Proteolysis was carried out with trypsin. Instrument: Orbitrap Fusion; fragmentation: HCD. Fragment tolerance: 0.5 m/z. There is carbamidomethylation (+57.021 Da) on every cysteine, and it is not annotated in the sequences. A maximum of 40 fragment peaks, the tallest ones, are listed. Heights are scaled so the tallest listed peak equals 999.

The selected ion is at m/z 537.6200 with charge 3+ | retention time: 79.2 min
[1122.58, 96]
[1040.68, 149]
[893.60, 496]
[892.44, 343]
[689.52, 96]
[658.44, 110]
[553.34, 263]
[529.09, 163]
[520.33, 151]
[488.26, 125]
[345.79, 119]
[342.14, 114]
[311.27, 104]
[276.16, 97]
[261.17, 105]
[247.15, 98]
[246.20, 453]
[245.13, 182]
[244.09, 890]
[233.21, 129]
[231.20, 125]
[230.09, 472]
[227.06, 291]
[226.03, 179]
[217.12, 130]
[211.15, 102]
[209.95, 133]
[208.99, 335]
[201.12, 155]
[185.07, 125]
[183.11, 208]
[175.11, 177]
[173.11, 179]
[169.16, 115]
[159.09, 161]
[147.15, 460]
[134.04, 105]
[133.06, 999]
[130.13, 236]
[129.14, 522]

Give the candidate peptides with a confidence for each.
1) DQVTQFPHAVLEVK - 0.99

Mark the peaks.
y1-H2O (129.14), y1 (147.15), b2-H2O (226.03), b2-NH3 (227.06), b2 (244.09), y2 (246.20), y4 (488.26), y9(2+) (520.33), b10-H2O(2+) (553.34), y6 (658.44), y8 (892.44)

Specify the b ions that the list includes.
b2.

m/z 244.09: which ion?
The identity of the m/z 244.09 peak is b2: the first 2 residues (DQ), charge 1+.

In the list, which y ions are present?
y1, y2, y4, y6, y8 and y9.